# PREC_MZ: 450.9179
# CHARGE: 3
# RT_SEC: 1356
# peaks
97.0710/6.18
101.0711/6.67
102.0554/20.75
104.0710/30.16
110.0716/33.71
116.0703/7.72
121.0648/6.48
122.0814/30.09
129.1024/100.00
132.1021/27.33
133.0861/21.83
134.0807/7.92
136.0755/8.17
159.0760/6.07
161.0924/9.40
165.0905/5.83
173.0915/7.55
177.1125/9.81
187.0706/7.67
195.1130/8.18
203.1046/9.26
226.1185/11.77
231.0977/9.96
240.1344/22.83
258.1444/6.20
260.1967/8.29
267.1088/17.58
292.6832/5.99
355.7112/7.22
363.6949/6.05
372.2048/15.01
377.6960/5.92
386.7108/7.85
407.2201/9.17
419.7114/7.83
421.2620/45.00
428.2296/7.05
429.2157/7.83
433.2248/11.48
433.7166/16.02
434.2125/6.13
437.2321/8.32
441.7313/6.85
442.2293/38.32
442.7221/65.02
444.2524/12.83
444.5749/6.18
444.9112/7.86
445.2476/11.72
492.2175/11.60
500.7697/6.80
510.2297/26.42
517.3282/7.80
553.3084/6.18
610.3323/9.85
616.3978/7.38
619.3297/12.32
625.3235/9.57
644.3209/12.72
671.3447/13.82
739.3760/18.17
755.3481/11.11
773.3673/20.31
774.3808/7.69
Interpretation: HEKDPQVKEKL
Est. probability: 99%
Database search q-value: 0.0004; Source protein: Vacuolar protein sorting-associated protein 11 homolog (VPS11, Q9H270); Protein positions: 636-646; Species: Homo sapiens; Observed mass: 1349.732 Da; Order not fixed by the main ion series: H1-E2, K3-D4, P5-Q6, K8-E9
Annotation: y7++ (421.2620); immonium H (110.0716); y1+ (132.1021); b4+ (510.2297); immonium E (102.0554); b2+ (267.1088); prec-NH3+++ (445.2476); b4-H2O+ (492.2175); b10++ (610.3323); y2+ (260.1967); prec-H2O+++ (444.9112); y4+ (517.3282); y5+ (616.3978); immonium Q (101.0711)

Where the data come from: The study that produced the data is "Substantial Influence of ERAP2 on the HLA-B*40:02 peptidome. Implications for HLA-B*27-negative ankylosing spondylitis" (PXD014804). The origin of the sample is Homo sapiens. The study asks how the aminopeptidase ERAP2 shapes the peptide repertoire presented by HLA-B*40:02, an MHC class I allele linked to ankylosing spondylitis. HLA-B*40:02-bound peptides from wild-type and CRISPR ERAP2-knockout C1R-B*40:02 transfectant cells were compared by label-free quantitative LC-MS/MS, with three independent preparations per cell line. Recorded for this sample: strain: HMy2.C1R transfected with HLA-B*40:02; material: B lymphoblastoid cells; extract: HLA class I-bound peptides (W6/32 immunoaffinity, acid elution). The peptides went into the measurement without being digested by a protease. Fragmentation: HCD; instrument: Q Exactive.